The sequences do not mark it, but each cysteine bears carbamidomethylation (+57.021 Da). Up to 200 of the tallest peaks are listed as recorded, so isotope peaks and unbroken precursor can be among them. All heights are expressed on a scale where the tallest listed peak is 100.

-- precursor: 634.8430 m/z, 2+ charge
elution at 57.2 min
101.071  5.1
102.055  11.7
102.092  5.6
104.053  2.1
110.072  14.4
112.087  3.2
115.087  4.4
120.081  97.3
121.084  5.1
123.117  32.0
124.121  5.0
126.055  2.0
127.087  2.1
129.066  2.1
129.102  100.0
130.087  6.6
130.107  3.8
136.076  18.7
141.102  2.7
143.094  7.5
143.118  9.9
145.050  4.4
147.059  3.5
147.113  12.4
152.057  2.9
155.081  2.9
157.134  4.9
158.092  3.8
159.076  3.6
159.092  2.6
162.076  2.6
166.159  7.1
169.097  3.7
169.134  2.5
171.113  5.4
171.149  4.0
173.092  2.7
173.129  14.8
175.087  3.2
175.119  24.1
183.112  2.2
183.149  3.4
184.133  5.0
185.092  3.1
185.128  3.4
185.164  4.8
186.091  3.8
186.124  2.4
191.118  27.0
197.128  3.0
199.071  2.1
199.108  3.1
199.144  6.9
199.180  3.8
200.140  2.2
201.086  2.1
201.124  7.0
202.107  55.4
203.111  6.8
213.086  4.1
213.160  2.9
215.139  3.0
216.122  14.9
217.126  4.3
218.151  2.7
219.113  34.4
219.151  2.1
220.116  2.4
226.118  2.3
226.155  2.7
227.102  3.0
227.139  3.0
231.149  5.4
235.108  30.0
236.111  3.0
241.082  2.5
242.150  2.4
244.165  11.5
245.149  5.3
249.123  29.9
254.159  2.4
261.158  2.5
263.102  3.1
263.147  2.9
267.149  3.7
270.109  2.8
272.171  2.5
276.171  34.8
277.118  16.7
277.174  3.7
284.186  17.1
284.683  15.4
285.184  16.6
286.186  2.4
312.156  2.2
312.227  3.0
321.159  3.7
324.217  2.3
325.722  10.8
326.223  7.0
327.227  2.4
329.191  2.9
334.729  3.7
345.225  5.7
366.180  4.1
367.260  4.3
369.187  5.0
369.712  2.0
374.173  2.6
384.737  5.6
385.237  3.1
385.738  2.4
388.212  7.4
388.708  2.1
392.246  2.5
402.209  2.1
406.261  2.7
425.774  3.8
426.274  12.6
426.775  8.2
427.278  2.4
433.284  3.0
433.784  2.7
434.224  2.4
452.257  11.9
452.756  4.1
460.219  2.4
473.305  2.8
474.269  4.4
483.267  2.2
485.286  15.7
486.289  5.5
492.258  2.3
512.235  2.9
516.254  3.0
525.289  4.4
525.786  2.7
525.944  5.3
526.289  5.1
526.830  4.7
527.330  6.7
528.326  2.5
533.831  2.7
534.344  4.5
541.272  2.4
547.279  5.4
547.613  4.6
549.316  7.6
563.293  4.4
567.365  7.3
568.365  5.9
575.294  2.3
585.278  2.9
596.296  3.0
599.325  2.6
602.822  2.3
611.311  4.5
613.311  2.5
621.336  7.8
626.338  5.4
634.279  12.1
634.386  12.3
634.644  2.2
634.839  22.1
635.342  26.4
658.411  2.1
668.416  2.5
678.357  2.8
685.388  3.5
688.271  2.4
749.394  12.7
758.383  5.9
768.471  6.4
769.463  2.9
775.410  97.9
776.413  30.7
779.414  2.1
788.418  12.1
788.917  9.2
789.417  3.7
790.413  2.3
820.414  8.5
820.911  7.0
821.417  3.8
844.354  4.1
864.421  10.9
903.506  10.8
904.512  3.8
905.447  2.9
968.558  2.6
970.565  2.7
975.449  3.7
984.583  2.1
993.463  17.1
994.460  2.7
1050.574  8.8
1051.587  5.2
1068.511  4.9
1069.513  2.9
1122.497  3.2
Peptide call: AFFKPEFLNR
Estimated probability: 0.98
Theoretical neutral mass: 1267.6713 Da
Precursor error: +0.1 ppm
Cleavages seen: 8 of 9
Protein's organism: Ectocarpus siliculosus
Measured neutral mass: 1267.671 Da
Order not fixed by the main ion series: L8-N9
Fragment ions:
mz,ion
102.055,Imm-E
112.087,Imm-R-NH3
120.081,Imm-F
121.084,Imm-F iso1
158.092,y1-NH3
175.119,y1
191.118,a2
219.113,b2
220.116,b2 iso1
366.180,b3
374.173,PEF internal
388.212,y6++
434.224,b7++
452.257,y7++
452.756,y7++ iso1
549.316,y4
599.325,y9++
634.839,precursor++
635.342,precursor++ iso1
678.357,y5
758.383,y6-NH3
775.410,y6
776.413,y6 iso1
903.506,y7
904.512,y7 iso1
1050.574,y8

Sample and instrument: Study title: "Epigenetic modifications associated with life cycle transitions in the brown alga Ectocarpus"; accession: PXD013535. The sample derives from Ectocarpus siliculosus. Conditions of this sample: strain: Ec32; material: histones from isolated nuclei; extract: acid-extracted histones, SDS-PAGE gel band, protease digest. Proteolysis: trypsin. Note that the data were acquired on Q Exactive HF-X with HCD fragmentation.